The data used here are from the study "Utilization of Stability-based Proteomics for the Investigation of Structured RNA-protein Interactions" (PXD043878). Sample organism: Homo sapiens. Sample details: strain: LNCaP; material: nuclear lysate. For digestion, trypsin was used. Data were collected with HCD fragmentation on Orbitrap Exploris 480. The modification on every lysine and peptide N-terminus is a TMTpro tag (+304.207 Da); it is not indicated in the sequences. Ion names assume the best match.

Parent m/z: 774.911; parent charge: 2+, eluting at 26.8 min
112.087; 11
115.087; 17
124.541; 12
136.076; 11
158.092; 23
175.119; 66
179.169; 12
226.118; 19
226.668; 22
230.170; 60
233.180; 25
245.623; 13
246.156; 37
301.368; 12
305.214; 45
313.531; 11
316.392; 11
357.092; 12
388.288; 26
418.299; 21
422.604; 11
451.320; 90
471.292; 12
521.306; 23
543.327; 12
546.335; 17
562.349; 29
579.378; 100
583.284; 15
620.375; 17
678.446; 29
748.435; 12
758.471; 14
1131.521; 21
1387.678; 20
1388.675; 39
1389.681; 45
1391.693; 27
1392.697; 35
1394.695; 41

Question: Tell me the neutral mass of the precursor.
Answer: Neutral mass = 2 × (m/z − 1.00728) = 1547.807 Da.

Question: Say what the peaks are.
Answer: 112.087 imm(R-17); 158.092 y1-17; 175.119 y1; 246.156 y2; 305.214 tag ion; 418.299 b1; 521.306 b2; 583.284 y5-17; 620.375 b3; 748.435 b4; 1131.521 y10

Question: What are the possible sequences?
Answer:
* LCVQNSPQEAR (prob. 0.99)

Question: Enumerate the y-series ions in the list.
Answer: y1, y2 and y10.

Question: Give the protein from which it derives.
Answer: Cleavage stimulation factor subunit 2 (CSTF2, P33240), residues 149 to 159.